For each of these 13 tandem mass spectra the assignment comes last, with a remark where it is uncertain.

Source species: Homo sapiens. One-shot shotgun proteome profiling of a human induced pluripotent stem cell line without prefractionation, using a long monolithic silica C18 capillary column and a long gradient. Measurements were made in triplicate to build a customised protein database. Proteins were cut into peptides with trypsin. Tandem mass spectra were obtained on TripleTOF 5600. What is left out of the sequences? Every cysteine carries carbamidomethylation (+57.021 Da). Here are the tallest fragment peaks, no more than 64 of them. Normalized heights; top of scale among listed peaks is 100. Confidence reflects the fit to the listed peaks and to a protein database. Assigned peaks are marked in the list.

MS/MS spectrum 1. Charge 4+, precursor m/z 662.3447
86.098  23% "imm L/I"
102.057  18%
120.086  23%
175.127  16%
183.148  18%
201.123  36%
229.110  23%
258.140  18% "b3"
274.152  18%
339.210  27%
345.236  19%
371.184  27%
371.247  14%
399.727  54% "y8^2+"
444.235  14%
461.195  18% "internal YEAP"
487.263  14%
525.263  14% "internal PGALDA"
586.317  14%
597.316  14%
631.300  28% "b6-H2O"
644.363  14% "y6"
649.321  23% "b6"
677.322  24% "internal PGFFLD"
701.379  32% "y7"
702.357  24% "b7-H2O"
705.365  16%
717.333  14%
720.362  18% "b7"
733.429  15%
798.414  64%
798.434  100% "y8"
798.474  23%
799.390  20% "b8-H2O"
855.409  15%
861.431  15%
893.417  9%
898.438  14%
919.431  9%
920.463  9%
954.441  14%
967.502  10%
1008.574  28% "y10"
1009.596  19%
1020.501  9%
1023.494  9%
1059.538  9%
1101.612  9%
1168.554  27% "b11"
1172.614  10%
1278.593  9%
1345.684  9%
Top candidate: VASVYEAPGFFLDLEPIPGALDAVR (prob. 90%)
Molecular formula: C124H188N28O36
Calculated mass: 2645.3741 Da
Bonds covered: 8 of 24
Neutral mass: 2645.350 Da

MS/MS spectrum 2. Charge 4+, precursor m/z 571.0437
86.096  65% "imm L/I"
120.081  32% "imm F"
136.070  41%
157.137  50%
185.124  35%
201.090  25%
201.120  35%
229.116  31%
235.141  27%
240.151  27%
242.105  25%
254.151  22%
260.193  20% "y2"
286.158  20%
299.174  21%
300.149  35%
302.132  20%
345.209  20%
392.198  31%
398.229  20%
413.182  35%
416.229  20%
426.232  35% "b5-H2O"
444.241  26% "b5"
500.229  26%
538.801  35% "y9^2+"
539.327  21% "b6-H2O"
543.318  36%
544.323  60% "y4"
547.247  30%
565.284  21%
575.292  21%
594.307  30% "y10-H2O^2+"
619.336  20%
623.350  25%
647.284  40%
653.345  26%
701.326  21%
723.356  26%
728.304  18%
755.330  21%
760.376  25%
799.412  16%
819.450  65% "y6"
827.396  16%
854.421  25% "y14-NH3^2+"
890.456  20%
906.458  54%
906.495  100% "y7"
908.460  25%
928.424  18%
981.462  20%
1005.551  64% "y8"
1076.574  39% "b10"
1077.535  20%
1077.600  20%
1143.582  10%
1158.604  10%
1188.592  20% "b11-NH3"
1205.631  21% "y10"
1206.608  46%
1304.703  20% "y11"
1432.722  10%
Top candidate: AITTGLQEYVEAVSFQHFIK (prob. 90%)
Molecular formula: C106H161N25O31
Calculated mass: 2280.1790 Da
Bonds covered: 9 of 19
Neutral mass: 2280.146 Da

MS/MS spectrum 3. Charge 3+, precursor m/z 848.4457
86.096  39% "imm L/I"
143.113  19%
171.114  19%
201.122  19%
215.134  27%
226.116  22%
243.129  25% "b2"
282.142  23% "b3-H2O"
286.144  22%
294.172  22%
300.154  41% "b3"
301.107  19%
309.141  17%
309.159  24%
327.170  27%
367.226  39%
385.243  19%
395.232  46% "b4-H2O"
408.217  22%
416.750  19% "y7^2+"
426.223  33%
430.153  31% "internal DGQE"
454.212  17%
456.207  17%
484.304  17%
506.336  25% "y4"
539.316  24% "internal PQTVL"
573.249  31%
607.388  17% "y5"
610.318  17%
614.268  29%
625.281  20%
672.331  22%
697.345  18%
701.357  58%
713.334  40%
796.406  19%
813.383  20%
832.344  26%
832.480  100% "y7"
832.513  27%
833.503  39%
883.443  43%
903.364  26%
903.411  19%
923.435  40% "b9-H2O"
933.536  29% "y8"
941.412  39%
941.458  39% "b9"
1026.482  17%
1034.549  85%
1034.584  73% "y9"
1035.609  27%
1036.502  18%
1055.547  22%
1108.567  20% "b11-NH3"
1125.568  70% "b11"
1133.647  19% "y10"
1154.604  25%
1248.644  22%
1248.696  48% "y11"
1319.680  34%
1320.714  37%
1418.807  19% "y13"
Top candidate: ELGLVDGQELAVADVTTPQTVLFK (prob. 90%)
Molecular formula: C114H187N27O38
Calculated mass: 2542.3530 Da
Bonds covered: 11 of 23
Neutral mass: 2542.315 Da

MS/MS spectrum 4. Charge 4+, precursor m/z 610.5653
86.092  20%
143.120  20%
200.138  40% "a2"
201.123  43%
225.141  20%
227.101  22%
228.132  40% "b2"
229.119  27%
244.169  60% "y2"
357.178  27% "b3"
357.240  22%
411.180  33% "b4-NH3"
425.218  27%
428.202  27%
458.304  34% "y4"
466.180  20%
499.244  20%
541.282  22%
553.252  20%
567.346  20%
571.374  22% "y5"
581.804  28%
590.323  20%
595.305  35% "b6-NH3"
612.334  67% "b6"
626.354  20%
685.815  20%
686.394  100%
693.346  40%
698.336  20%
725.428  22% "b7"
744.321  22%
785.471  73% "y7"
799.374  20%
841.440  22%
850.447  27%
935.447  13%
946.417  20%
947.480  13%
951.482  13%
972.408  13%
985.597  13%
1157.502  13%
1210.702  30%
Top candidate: NLEALALDLM[+15.9949]EPEQAVDLTLPK (prob. 90%)
Molecular formula: C107H179N25O37S
Calculated mass: 2438.2614 Da
Bonds covered: 8 of 21
Neutral mass: 2438.232 Da

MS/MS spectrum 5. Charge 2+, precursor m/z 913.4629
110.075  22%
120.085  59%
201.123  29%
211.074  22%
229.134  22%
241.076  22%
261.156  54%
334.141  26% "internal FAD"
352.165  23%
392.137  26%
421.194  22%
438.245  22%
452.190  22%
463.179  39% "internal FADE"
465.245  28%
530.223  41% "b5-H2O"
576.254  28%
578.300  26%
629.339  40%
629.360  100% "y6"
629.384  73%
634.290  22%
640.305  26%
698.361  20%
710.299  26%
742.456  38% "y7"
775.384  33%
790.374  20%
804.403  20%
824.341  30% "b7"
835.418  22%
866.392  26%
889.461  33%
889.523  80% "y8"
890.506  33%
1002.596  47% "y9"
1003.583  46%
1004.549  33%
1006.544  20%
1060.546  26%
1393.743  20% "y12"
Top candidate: DVFADEFIFLPGNTLK (prob. 90%)
Molecular formula: C87H128N18O25
Calculated mass: 1824.9298 Da
Bonds covered: 5 of 15
Neutral mass: 1824.911 Da

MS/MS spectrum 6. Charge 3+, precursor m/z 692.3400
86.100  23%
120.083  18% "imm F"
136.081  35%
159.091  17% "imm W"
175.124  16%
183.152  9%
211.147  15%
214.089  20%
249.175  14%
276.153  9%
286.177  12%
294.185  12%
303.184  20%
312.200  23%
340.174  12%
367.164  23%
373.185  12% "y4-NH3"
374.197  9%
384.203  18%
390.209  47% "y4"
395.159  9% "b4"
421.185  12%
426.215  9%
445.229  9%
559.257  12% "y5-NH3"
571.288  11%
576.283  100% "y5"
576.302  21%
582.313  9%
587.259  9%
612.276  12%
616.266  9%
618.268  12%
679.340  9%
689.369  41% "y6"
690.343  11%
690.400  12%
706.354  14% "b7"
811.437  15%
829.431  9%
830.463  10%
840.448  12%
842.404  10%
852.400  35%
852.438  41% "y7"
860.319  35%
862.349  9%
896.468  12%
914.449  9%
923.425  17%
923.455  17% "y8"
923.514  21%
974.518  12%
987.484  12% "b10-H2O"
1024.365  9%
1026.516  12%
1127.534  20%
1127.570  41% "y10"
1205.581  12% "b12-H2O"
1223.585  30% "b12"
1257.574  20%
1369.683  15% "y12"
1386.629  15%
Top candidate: SSGYPLTIEGFAYLWSGAR (prob. 90%)
Molecular formula: C97H139N23O28
Calculated mass: 2074.0160 Da
Bonds covered: 8 of 18
Neutral mass: 2073.998 Da

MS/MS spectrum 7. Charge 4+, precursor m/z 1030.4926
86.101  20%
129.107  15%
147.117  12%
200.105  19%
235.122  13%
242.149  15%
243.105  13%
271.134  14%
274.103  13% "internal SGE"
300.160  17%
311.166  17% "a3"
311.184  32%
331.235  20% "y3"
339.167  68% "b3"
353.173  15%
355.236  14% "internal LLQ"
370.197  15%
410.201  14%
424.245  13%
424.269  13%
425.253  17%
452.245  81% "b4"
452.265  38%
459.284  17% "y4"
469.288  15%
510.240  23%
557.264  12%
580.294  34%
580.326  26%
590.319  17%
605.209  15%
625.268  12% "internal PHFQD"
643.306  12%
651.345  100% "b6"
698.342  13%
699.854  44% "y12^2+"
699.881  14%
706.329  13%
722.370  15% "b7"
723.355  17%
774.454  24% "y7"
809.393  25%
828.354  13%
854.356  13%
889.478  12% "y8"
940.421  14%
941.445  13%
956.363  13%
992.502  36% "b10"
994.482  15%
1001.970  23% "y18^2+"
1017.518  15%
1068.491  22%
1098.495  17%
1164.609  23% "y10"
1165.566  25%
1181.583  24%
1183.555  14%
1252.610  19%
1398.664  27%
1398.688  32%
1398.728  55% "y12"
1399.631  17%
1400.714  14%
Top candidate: [-17.0265]-QNLLQAAGNVGQASGELLQQIGESDTDPHFQDALMQLAK (prob. 90%)
Molecular formula: C176H280N50O62S
Calculated mass: 4118.0015 Da
Bonds covered: 12 of 38
Neutral mass: 4117.941 Da

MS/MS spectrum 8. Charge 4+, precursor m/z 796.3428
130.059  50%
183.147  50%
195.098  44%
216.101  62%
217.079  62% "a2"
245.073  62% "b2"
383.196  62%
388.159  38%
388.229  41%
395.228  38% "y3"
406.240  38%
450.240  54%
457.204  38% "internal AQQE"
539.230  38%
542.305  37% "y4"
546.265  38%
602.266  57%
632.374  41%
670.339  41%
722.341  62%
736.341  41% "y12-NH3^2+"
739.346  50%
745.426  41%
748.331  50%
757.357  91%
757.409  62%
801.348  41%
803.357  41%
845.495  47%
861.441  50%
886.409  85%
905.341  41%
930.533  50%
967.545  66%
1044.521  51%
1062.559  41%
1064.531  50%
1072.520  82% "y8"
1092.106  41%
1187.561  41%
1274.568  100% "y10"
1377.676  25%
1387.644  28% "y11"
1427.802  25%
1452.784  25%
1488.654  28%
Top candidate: DEYDDLSDLTAAQQETLSDWESQFTFK (prob. 60%)
Neutral mass: 3181.342 Da

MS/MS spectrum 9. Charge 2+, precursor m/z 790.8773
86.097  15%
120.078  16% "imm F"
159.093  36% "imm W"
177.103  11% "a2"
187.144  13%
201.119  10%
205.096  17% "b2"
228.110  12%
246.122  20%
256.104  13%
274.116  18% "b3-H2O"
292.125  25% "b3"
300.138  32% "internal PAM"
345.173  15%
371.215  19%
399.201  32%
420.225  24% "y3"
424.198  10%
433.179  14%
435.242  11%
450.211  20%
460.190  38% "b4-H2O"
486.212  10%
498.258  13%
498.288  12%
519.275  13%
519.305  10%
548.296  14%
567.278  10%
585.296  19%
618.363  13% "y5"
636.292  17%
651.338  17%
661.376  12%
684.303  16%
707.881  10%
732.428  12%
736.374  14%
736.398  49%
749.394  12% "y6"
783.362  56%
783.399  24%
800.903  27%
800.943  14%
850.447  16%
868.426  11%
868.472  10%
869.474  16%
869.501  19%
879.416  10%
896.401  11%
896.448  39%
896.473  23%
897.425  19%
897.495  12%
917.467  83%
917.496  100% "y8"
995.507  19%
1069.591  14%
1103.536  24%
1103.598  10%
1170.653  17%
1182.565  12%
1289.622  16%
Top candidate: GFSWWPAMVVSWK (prob. 99%)
Molecular formula: C79H105N17O16S
Calculated mass: 1579.7646 Da
Bonds covered: 6 of 12
Neutral mass: 1579.740 Da

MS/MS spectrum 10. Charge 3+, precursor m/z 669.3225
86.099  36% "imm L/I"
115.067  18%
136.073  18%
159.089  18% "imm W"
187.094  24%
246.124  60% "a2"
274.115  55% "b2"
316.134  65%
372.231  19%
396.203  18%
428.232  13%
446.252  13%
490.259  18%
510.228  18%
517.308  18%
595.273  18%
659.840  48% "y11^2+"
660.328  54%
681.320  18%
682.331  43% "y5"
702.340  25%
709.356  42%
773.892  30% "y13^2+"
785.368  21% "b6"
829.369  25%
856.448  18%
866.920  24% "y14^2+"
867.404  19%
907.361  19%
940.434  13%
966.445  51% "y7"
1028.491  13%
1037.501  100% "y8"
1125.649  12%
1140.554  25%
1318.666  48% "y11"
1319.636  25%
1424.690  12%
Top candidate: SWWEVPAIAHFCSLFR (prob. 90%)
Molecular formula: C96H132N24O22S
Calculated mass: 2004.9669 Da
Bonds covered: 7 of 15
Neutral mass: 2004.946 Da

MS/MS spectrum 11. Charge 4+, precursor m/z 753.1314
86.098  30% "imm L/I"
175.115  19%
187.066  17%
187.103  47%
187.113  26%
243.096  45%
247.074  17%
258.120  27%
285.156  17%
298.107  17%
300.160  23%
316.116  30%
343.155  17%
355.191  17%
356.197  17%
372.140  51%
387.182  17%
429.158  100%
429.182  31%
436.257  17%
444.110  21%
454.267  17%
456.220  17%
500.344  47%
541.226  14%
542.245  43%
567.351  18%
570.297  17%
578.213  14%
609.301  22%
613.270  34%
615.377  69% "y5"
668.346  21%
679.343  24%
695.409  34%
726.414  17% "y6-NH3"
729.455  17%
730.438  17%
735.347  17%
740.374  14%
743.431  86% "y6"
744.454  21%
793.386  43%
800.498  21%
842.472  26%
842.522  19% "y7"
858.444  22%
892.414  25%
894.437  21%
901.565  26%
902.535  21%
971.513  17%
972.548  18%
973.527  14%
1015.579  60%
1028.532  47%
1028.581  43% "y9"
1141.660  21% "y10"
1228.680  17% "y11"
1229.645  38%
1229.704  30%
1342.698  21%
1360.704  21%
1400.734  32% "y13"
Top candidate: DVPSLGVLQEGLLCQGDSLGEVQDLLVR (prob. 90%)
Molecular formula: C129H217N35O45S
Calculated mass: 3008.5489 Da
Bonds covered: 7 of 27
Neutral mass: 3008.496 Da

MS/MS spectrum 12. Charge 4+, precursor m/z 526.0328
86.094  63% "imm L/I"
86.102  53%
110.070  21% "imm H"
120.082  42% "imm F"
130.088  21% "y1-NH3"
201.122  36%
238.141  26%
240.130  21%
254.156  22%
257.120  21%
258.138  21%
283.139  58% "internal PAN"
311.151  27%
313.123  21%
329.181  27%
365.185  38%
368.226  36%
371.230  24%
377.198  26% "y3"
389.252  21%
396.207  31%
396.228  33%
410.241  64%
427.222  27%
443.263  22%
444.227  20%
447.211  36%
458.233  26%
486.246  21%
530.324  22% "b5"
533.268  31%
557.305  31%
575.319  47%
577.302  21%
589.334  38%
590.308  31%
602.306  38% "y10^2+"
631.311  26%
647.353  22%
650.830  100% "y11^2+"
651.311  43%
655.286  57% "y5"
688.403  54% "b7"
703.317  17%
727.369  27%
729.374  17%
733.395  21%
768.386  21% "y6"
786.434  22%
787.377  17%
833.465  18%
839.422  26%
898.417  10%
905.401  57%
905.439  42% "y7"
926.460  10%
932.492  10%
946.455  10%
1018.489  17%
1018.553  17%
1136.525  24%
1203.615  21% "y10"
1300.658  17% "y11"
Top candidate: LVGFISAIPANIHIYDTEK (prob. 90%)
Molecular formula: C98H153N23O28
Calculated mass: 2100.1255 Da
Bonds covered: 8 of 18
Neutral mass: 2100.102 Da

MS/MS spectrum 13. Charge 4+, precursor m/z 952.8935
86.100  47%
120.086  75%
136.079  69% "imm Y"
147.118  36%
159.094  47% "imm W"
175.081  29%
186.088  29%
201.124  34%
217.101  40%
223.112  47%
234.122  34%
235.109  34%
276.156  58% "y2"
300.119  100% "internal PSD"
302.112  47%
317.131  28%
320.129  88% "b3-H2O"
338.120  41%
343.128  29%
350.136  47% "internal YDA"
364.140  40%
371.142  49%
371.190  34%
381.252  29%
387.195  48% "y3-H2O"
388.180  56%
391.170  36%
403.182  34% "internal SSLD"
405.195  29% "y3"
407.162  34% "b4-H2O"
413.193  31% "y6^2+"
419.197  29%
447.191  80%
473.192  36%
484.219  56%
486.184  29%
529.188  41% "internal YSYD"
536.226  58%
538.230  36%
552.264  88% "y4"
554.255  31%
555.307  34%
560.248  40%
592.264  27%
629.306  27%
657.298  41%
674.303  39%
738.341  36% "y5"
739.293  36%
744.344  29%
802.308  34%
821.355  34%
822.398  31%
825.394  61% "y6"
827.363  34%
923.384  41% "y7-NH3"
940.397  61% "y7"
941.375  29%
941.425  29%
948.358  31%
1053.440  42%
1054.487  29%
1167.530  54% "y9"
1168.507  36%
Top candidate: SSYSYDAPSDFINFSSLDDEGDTQNIDSWFEEK (prob. 60%)
Neutral mass: 3807.545 Da